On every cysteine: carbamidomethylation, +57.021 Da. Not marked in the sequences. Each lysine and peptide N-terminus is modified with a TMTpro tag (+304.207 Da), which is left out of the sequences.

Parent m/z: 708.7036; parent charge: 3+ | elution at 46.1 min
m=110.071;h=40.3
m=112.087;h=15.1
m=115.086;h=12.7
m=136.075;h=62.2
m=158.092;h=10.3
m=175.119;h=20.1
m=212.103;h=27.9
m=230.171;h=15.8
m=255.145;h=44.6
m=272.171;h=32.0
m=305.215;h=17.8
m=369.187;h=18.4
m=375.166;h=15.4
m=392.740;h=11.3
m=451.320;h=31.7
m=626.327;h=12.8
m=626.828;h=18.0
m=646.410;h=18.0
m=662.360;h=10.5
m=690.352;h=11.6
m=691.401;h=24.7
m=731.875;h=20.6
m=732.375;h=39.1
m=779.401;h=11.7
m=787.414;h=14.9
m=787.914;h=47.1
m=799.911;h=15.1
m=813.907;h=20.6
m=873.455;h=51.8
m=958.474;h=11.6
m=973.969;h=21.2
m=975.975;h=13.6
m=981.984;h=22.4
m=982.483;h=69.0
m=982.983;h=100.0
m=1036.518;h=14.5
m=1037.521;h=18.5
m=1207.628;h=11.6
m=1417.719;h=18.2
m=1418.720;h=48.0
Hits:
  MDRPNGLYPNYLNPR | confident, 99%
PTMs: only the fixed ones
Theoretical neutral mass: 2123.0907 Da
Error: -0.8 ppm
Bond coverage: 7 of 14
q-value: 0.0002
Matched peaks:
immonium R-NH3	112.09
immonium Y	136.08
y1-NH3	158.09
y1	175.12
y2-NH3	255.15
y2	272.17
intact tag	305.22
y3-NH3	369.19
int(YPN)	375.17
b8 2+	626.33
b8 2+ 13C	626.83
y5	662.36
b3-NH3	690.35
b10 2+	731.88
y13 2+	787.41
y7	873.46
b6-NH3	958.47
y8	1036.52
y8 13C	1037.52
y12	1417.72

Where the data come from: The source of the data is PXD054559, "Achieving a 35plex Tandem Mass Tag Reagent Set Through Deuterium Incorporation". This sample is of Homo sapiens origin. Conditions of this sample: material: cells. Enzymatic digestion was performed using trypsin. The peptide ions were fragmented by HCD.